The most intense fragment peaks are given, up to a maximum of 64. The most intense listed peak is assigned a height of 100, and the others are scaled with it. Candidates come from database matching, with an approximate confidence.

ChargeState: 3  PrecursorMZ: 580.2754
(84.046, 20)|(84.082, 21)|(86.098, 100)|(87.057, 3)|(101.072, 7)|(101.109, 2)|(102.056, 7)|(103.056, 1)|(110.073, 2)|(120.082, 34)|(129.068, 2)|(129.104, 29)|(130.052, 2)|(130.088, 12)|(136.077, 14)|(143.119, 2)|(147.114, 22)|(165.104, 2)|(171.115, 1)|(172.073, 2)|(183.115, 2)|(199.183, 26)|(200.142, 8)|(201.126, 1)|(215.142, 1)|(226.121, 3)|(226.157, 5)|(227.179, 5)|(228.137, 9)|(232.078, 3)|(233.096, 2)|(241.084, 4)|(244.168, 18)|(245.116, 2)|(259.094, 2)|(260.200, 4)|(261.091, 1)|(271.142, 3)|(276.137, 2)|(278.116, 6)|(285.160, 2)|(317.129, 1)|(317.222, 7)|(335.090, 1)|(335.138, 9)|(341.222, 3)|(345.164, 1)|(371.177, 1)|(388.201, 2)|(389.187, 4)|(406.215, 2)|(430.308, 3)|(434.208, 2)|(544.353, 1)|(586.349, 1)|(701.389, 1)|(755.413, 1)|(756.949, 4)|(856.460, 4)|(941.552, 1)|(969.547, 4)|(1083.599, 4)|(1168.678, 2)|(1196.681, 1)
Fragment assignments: nothing assigned
Interpretation: not identified
Precursor neutral mass: 1737.804 Da

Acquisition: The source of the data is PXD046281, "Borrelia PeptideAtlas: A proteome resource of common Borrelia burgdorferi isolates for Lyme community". Sample from Borreliella burgdorferi. Recorded for this sample: strain: B31; time: stationary phase; method: Q Exactive.